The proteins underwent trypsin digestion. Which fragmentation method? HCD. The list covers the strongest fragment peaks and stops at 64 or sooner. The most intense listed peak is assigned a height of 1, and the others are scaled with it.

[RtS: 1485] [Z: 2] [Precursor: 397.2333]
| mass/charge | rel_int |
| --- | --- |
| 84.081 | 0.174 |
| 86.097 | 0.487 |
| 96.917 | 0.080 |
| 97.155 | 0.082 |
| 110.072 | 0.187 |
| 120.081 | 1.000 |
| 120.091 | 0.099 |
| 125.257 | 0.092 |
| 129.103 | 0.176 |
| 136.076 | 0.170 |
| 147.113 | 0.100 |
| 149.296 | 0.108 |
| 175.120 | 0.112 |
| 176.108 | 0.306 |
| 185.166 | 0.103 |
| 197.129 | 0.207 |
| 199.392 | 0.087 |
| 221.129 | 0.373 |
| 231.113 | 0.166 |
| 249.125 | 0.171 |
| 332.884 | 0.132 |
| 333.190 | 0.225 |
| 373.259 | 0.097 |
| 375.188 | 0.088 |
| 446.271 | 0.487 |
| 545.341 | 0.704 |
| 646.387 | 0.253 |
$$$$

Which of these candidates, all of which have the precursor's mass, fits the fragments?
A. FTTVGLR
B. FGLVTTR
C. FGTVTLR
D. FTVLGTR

Answer: D

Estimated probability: 99%
Identified fragments:
86.10,L/I immonium
120.08,F immonium
175.12,y1
221.13,a2
231.11,b2-H2O
249.13,b2
333.19,y3
446.27,y4
545.34,y5
646.39,y6